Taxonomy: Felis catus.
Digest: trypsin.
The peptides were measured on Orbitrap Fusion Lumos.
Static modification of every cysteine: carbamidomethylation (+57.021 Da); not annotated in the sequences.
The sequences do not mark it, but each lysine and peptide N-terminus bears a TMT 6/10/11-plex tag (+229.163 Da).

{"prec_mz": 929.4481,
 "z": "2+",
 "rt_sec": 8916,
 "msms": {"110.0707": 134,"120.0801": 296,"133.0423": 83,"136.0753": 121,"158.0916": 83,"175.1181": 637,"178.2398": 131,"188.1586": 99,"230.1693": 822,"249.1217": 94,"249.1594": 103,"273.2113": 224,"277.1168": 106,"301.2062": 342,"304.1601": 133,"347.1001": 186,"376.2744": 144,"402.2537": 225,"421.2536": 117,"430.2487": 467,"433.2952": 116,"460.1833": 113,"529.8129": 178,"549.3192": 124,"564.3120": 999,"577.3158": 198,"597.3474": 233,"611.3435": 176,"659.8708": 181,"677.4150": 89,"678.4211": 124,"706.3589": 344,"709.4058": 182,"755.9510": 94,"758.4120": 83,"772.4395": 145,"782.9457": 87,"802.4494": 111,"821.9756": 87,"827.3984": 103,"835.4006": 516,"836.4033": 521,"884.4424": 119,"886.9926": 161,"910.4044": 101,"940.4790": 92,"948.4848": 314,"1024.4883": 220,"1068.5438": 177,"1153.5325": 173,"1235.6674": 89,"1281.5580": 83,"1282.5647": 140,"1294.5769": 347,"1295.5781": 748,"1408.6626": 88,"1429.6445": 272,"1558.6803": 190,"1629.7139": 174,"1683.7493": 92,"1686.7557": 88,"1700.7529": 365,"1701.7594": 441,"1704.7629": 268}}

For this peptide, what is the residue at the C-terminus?
R = arginine.

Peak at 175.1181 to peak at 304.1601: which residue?
Difference 129.0420, in line with glutamate (E) (residue mass 129.0426).

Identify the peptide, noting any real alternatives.
AEFEELCADLFER (prob. 99%)

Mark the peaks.
120.0801 [immonium F]; 133.0423 [immonium C(cam)]; 158.0916 [y1-NH3]; 175.1181 [y1]; 230.1693 [tag ion]; 273.2113 [a1]; 301.2062 [b1]; 304.1601 [y2]; 347.1001 [int CAD]; 402.2537 [a2]; 430.2487 [b2]; 460.1833 [int LCAD]; 549.3192 [a3]; 564.3120 [y4]; 577.3158 [b3]; 706.3589 [b4]; 835.4006 [b5]; 836.4033 [b5+i]; 910.4044 [y7]; 948.4848 [b6]; 1294.5769 [b9]

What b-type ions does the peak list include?
b1, b2, b3, b4, b5, b6 and b9.

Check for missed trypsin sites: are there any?
Zero.